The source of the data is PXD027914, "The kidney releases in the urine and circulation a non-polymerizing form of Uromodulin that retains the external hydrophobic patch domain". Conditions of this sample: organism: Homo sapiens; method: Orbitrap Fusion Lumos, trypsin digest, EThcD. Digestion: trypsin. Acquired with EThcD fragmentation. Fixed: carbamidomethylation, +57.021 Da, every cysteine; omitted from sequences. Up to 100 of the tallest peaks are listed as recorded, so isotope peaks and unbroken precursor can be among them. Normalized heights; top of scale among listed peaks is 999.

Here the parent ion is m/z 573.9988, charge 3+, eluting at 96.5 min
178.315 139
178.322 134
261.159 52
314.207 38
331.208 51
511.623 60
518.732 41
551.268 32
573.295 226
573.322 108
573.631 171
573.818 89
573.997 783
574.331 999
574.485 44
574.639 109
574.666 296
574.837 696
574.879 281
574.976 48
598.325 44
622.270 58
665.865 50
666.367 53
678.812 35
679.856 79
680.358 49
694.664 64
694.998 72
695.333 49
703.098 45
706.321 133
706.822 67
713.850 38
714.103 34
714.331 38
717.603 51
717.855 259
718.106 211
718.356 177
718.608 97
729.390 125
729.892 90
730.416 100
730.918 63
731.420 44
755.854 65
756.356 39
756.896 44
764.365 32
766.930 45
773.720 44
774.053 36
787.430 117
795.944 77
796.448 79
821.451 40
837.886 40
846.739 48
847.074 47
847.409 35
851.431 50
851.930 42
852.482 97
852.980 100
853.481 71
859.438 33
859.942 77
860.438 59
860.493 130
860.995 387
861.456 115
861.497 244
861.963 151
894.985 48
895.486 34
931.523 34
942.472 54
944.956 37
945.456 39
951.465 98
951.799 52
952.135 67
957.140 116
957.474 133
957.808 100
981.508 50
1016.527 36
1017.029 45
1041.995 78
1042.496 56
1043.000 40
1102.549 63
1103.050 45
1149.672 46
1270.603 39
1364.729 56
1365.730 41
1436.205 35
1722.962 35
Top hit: LFIEPSGLGHPAQLLK (35%) or LFIEPSGLGHPAQLIK (30%) or LFIEPSGLGHPAQILK (30%)
Leucine and isoleucine cannot be told apart here.
Neutral mass: 1718.975 Da
Peaks accounted for, assuming the first: 574.331 is p^3 iso1, 573.997 is p^3, 574.666 is p^3 iso2, 860.493 is p^2, 730.416 is y14^2, 730.918 is y14^2 iso1, 1364.729 is c13, 666.367 is z13^2 iso1, 261.159 is b2, 665.865 is z13^2, 731.420 is y14^2 iso2, 1365.730 is c13 iso1, 931.523 is c9